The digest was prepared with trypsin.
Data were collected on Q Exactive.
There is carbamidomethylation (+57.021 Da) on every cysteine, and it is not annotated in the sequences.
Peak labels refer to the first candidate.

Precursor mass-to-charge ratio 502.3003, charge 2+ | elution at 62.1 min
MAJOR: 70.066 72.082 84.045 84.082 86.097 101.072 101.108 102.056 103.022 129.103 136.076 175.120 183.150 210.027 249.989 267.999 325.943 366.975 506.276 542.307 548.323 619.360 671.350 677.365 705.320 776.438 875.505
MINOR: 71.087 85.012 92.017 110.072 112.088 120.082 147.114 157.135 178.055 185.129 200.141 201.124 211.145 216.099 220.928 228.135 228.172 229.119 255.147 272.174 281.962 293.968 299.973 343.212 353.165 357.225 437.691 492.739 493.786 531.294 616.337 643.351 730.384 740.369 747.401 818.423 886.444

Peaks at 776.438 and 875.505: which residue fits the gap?
The gap equals 99.067 and corresponds to valine (V), which has a residue mass of 99.068.

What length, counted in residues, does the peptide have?
It has 8 residues.

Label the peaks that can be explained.
  70.066 immonium P
  72.082 immonium V
  84.045 immonium E-H2O
  84.082 immonium K-NH3
  86.097 immonium L/I
  101.108 a1
  102.056 immonium E
  112.088 immonium R-NH3
  136.076 immonium Y
  175.120 y1
  211.145 b2-NH3
  228.172 b2
  493.786 precursor-NH3++
  531.294 y4-NH3
  548.323 y4
  677.365 y5
  776.438 y6
  875.505 y7

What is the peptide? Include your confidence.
{"KVVEPYIR": "99%"}

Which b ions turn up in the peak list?
b2.

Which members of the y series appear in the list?
y1, y4, y5, y6 and y7.